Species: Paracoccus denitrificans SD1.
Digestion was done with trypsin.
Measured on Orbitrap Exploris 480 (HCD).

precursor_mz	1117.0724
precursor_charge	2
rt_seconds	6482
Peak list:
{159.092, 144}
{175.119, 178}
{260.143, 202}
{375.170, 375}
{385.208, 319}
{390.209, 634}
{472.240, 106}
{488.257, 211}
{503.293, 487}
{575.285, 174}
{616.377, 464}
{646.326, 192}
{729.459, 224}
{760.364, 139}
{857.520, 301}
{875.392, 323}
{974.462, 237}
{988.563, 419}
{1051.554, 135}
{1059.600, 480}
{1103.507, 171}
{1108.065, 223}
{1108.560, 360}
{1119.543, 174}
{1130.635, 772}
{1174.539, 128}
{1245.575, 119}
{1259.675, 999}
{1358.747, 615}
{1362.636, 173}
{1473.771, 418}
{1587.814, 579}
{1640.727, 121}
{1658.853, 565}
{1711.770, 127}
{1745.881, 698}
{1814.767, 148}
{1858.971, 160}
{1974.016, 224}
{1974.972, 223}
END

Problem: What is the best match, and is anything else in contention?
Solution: MKDLSANDVEAAMQIILGSAR 0.99

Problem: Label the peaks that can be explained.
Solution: y1 175.119, b2 260.143, b3 375.170, y4 390.209, b4 488.257, y5 503.293, b5 575.285, y6 616.377, b6 646.326, y7 729.459, b7 760.364, y8 857.520, b8 875.392, b9 974.462, y9 988.563, y20^2 1051.554, y10 1059.600, b10 1103.507, precursor-H2O^2 1108.065, precursor-NH3^2 1108.560, y11 1130.635, b11 1174.539, b12 1245.575, y12 1259.675, y13 1358.747, y14 1473.771, y15 1587.814, y16 1658.853, y17 1745.881, y18 1858.971

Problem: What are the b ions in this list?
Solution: b2, b3, b4, b5, b6, b7, b8, b9, b10, b11 and b12.

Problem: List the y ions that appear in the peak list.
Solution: y1, y4, y5, y6, y7, y8, y9, y10, y11, y12, y13, y14, y15, y16, y17, y18 and y20.

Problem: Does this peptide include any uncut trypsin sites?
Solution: Missed cleavage count: 1; located after K2.